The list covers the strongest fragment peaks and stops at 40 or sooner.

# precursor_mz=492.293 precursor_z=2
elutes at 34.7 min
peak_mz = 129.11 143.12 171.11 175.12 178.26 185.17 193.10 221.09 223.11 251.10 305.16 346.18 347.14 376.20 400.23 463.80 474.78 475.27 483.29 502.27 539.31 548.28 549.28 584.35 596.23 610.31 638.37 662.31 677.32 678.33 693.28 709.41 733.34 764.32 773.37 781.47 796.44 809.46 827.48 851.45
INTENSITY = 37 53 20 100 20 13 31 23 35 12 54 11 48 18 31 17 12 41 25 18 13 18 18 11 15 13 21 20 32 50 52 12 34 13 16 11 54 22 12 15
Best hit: GISAVRPGAR
Estimated probability: 90%
PTMs: none
Theoretical neutral mass: 982.5672 Da
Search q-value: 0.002
From protein: Methionine aminopeptidase (map1, Q2K945)
Protein positions: 149-158
Marked peaks: a2 143.12, b2 171.11, y1 175.12, y4 400.23, precursor-18^2 483.29, y5-17 539.31, b6 584.35, y6-17 638.37, y7-17 709.41, a9 781.47, y8-17 796.44, b9 809.46

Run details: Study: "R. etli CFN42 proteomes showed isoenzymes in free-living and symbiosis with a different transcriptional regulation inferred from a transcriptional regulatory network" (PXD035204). Species: Rhizobium etli CFN 42. The sample: strain: CFN42; material: free-living cells; setting: free-living culture; time: 6 h growth; medium: minimal medium with ammonium chloride and succinate. For digestion, trypsin was used. The measurements used LTQ as the mass spectrometer and HCD for fragmentation.